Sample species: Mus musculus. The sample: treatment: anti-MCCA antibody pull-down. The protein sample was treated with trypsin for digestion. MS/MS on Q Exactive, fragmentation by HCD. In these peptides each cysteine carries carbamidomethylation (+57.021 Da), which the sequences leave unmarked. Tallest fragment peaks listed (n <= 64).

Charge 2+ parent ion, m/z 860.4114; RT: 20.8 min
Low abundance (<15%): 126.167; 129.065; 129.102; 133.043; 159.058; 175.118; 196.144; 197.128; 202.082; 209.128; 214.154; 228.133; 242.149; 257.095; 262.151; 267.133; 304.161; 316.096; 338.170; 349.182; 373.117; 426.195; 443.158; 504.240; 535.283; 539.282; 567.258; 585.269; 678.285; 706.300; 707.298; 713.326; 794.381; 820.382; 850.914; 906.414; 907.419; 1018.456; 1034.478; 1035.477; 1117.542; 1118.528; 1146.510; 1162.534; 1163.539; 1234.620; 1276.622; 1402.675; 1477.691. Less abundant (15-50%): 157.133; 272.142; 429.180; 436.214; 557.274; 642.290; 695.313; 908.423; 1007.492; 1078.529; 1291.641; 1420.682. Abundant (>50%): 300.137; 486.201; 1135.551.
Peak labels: 175.118 y1 +R, 262.151 y2 +S, 349.182 y3 +S, 436.214 y4 +S, 535.283 y5 +V, 695.313 y6 +C, 794.381 y7 +V, 908.423 y8 +N, 1007.492 y9 +V, 1078.529 y10 +A, 1135.551 y11 +G, 1234.620 y12 +V, 1291.641 y13 +G, 1420.682 y14 +E, 300.137 b2 +(+26)-LC, 429.180 b3 +E, 486.201 b4 +G, 585.269 b5 +V, 642.290 b6 +G, 713.326 b7 +A, 678.285 y6-NH3, 1117.542 y11-H2O, 1118.528 y11-NH3, 1402.675 y14-H2O, 567.258 b5-H2O, 272.142 a2, 557.274 a5, 129.065 internal GA, 228.133 internal VGA, 133.043 imm C(cam)
First choice: (+26)-LCEGVGAVNVCVSSSR
Probability correct: 0.90
Modifications: an acetaldehyde adduct on the N-terminus
Share of listed intensity explained: 77%
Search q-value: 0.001